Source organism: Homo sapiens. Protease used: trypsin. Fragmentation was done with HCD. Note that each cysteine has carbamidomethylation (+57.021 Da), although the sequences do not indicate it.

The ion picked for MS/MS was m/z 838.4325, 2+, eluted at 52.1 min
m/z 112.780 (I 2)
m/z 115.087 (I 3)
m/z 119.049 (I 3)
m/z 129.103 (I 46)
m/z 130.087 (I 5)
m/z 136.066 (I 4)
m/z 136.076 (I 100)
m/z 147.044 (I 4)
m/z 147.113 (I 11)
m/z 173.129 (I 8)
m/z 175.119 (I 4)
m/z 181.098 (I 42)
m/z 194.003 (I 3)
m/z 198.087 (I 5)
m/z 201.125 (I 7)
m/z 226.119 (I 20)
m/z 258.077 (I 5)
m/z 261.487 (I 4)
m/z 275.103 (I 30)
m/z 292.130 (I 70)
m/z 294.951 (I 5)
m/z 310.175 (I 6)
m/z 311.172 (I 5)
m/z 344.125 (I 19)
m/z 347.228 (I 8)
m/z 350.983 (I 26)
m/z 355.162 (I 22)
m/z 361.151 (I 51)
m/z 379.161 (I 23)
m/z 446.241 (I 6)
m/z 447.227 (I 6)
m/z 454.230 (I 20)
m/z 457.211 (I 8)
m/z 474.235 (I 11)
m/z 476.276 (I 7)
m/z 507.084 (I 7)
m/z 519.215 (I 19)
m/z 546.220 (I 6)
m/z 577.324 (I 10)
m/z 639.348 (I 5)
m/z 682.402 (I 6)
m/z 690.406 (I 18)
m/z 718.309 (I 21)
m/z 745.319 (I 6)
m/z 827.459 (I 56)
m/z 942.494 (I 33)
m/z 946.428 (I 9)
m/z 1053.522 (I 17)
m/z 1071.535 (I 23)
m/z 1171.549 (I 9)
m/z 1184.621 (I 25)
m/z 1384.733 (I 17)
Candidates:
  YQSILEN[Deamidated]HLTESIK, probability 0.99
Monoisotopic mass: 1674.8465 Da
Mass error: +2.4 ppm
Matched intensity: 65%
Source protein: Ras-related protein Rab-7b (RAB7B, Q96AH8)
Position in protein: 175-188
Taxon: Homo sapiens
Observed mass: 1674.850 Da
Fragment ions: 147.113 -> y1; 347.228 -> y3; 476.276 -> y4; 577.324 -> y5; 690.406 -> y6; 827.459 -> y7; 942.494 -> y8; 1071.535 -> y9; 1184.621 -> y10; 1384.733 -> y12; 292.130 -> b2; 379.161 -> b3; 129.103 -> y1-18; 130.087 -> y1-17; 1053.522 -> y9-18; 275.103 -> b2-17; 361.151 -> b3-18; 474.235 -> b4-18; 173.129 -> internal SI-28; 201.125 -> internal SI; 136.076 -> Imm-Y